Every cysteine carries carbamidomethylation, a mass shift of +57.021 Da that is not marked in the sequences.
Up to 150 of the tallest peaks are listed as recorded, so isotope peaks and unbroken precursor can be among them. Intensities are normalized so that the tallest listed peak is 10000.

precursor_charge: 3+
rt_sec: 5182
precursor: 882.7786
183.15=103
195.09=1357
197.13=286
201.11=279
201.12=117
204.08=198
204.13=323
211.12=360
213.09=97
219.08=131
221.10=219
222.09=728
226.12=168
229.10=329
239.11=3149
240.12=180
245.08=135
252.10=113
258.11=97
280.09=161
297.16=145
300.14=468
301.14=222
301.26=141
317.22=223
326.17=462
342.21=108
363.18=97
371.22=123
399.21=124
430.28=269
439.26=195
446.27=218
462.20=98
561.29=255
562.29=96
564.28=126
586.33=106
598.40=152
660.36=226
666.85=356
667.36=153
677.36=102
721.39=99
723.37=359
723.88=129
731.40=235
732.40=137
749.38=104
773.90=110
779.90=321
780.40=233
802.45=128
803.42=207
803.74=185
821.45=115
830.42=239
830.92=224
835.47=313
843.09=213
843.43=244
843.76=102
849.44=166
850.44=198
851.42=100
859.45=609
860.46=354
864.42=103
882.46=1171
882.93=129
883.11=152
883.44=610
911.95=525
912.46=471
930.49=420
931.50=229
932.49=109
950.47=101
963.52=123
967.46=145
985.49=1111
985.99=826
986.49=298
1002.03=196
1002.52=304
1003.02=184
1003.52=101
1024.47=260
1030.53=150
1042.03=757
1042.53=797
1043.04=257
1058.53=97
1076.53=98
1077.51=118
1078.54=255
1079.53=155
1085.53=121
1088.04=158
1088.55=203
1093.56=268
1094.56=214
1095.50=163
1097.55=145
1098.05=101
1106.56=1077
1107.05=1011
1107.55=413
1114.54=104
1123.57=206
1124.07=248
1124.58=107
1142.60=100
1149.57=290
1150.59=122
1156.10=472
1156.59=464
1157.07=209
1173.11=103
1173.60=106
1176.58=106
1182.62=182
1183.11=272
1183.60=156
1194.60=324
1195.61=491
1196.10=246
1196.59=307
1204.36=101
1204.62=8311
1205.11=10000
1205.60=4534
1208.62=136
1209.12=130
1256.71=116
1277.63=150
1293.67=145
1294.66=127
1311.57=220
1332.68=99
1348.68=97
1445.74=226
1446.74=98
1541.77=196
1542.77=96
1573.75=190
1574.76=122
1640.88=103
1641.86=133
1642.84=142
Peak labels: {"197.13": "internal PV", "211.12": "a2+", "221.10": "b2-H2O+", "239.11": "b2+", "240.12": "b2+ isotope", "326.17": "internal PVE", "430.28": "y4+", "439.26": "internal PVEI", "564.28": "b5+", "586.33": "internal PVEIF", "666.85": "y11++", "667.36": "y11++ isotope", "677.36": "b6+", "779.90": "y13++", "780.40": "y13++ isotope", "830.42": "y14++", "830.92": "y14++ isotope", "835.47": "y7+", "911.95": "y15++", "912.46": "y15++ isotope", "985.49": "y16++", "985.99": "y16++ isotope", "986.49": "y16++ 2nd isotope", "1042.03": "y17++", "1042.53": "y17++ isotope", "1043.04": "y17++ 2nd isotope", "1097.55": "y18-H2O++", "1098.05": "y18-H2O++ isotope", "1106.56": "y18++", "1107.05": "y18++ isotope", "1107.55": "y18++ 2nd isotope", "1156.10": "y19++", "1195.61": "y20-H2O++", "1196.10": "y20-NH3++", "1204.62": "y20++", "1205.11": "y20++ isotope", "1205.60": "y20++ 2nd isotope", "1332.68": "y11+", "1541.77": "y13-NH3+", "1542.77": "y13-NH3+ isotope"}
Putative peptide: THPVEIFYTPEPERDYLEAAIR [secure]
Mods: none | Chemical formula: C121H180N30O37 | Theoretical neutral mass: 2645.3126 Da | Precursor error: +0.5 ppm | Explained intensity: 63% | Cleavages seen: 11 of 21 | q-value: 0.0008 | Organism: Homo sapiens

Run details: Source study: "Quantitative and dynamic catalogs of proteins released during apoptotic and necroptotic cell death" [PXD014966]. This one is from Homo sapiens. The sample: time: 7 h; method: label-free. enzyme=trypsin. Acquired with HCD fragmentation.